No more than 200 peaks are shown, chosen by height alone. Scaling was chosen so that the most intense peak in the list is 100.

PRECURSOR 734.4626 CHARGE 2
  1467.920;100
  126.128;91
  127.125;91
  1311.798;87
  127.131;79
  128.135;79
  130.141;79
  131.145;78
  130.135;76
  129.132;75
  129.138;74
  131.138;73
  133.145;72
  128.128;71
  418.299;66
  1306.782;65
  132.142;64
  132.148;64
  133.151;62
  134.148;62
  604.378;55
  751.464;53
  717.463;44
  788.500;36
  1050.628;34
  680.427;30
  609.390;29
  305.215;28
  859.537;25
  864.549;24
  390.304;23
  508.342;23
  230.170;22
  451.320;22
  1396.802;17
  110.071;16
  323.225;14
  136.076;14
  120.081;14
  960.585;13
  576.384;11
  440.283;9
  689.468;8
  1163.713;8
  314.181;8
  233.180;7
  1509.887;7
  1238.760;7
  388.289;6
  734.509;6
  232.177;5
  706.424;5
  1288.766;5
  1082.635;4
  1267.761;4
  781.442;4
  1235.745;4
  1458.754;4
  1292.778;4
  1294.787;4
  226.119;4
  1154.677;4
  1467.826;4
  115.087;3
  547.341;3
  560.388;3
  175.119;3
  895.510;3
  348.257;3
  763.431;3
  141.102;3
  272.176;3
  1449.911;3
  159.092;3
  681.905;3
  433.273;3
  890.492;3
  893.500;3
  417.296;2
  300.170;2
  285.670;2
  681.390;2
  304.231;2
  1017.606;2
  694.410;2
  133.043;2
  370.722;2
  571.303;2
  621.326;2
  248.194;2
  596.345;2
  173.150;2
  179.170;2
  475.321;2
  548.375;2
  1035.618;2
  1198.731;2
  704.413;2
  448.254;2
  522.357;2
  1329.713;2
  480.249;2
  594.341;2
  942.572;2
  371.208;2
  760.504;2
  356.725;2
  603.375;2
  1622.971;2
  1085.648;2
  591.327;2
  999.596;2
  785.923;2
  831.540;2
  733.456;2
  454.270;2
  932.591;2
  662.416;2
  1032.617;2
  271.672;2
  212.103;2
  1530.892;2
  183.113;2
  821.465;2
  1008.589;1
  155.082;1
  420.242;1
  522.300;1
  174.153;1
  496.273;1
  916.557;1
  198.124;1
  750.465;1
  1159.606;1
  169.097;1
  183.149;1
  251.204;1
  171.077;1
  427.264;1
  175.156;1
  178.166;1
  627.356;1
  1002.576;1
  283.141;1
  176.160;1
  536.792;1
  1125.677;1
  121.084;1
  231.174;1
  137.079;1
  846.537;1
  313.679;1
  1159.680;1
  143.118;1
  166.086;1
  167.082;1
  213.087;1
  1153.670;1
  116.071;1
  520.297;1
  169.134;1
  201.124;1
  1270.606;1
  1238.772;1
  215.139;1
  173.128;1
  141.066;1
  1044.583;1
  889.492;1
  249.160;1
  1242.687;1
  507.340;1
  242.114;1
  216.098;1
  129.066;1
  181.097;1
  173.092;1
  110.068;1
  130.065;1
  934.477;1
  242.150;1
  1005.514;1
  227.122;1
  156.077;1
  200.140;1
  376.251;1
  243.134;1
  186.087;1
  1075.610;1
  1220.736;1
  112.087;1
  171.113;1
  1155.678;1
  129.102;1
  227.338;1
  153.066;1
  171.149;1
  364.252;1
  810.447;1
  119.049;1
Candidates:
1. (+304.21)-LWIAATGK(+304.21), probability 0.99
PTMs: a TMTpro tag on the N-terminus and a TMTpro tag on K8; Elemental formula: C57[13C]14H116N12[15N]4O16; Theoretical neutral mass: 1466.9106 Da; Precursor error: +0.0 ppm; Intensity explained: 77%; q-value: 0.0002; Organism: Rattus norvegicus; Stretches of unproven order: none
Peak assignments:
y(1)	451.320
y(2)	508.342
y(3)	609.390
y(4)	680.427
y(5)	751.464
y(6)	864.549
y(7)	1050.628
b(1)	418.299
b(2)	604.378
b(3)	717.463
b(4)	788.500
b(5)	859.537
b(6)	960.585
b(7)	1017.606
y(4)-H2O	662.416
y(6)-H2O	846.537
y(7)-H2O	1032.617
b(6)-H2O	942.572
b(7)-H2O	999.596
a(1)	390.304
a(2)	576.384
a(3)	689.468
a(4)	760.504
a(5)	831.540
a(6)	932.591
prec	1467.920
int AT-H2O	155.082
int AT	173.092
int WI-CO	272.176
int WI	300.170
int WIA	371.208
immonium W	159.092
tag ion	305.215
reporter ion	126.128
reporter ion	127.125
reporter ion	127.131
reporter ion	128.128
reporter ion	128.135
reporter ion	129.132
reporter ion	129.138
reporter ion	130.135
reporter ion	130.141
reporter ion	131.138
reporter ion	131.145
reporter ion	132.142
reporter ion	132.148
reporter ion	133.145
reporter ion	133.151
reporter ion	134.148

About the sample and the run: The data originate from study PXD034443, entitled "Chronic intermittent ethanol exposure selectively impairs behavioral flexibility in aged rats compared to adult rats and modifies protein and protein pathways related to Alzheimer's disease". Sample origin: Rattus norvegicus. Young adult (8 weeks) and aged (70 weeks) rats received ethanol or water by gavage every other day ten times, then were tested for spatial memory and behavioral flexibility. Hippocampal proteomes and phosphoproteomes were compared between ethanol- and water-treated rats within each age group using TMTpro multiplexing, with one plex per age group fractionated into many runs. Digestion enzyme: trypsin. The mass spectrometer was Q Exactive HF.